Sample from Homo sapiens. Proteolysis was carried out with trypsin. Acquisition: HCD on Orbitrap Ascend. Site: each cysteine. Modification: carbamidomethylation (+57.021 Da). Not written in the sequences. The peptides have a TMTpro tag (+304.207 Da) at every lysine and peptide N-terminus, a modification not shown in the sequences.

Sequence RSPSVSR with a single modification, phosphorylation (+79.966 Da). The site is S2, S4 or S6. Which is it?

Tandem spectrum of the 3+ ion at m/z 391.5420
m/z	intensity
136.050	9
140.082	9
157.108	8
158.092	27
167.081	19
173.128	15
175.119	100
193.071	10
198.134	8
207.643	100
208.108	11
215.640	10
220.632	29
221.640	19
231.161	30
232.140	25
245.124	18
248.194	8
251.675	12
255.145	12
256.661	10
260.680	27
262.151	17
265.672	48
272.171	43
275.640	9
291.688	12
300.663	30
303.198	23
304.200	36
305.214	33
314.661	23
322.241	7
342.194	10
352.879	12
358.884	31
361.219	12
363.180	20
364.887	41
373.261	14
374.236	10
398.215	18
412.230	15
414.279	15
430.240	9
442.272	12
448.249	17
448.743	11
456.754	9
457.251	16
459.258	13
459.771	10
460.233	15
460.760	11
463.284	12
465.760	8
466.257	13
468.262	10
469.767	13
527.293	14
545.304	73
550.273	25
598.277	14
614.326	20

Modification site S2, peptide RS(+79.97)PSVSR. b_2^2 at 314.661, y_4 at 448.249 and y_5 at 545.304 will fit S2 but will not fit S4. It is S2, and not S6, that fits b_2^2 at 314.661, y_4 at 448.249 and y_5 at 545.304.

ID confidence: confident
Peak annotations:
157.108 y_1-H2O
158.092 y_1-NH3
175.119 y_1
231.161 b_1^2
245.124 y_2-NH3
262.151 y_2
265.672 b_2-H3PO4^2
305.214 intact tag
314.661 b_2^2
358.884 prec-H3PO4^3
361.219 y_3
430.240 y_4-H2O
448.249 y_4
527.293 y_5-H2O
545.304 y_5
614.326 y_6-H3PO4